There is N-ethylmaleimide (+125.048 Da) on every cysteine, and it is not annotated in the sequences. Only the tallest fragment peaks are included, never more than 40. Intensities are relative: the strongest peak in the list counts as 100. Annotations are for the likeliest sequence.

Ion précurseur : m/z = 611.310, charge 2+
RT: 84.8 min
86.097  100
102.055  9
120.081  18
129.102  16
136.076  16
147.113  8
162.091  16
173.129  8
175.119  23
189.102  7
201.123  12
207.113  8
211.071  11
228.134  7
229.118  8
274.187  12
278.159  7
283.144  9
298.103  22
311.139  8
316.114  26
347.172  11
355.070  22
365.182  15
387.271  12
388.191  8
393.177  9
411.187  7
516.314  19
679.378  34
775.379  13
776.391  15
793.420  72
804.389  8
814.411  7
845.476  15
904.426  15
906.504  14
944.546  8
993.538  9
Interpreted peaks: 86.097 = imm L/I; 102.055 = imm E; 136.076 = imm Y; 173.129 = int SI-CO; 175.119 = y1; 201.123 = int SI; 211.071 = b2-H2O; 228.134 = int IN; 274.187 = y2; 298.103 = b3-H2O; 316.114 = b3; 387.271 = y3; 411.187 = b4-H2O; 516.314 = y4; 679.378 = y5; 776.391 = y6-NH3; 793.420 = y6; 906.504 = y7; 993.538 = y8
Possible identities:
1. [+42.0106]-EGSINYELVR (prob. 85%)
Mods: acetylation on the N-terminus
Theoretical neutral mass: 1220.6037 Da
Share of listed intensity explained: 64%
Precursor neutral mass: 1220.605 Da

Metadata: The sample material stems from Drosophila melanogaster. Recorded for this sample: strain: S2R+; material: cells; silac mix: Hakai knockdown (heavy) vs lacZ control knockdown (light), forward. The peptides come from proteins digested with trypsin. Instrument = Q Exactive Plus; fragmentation = HCD.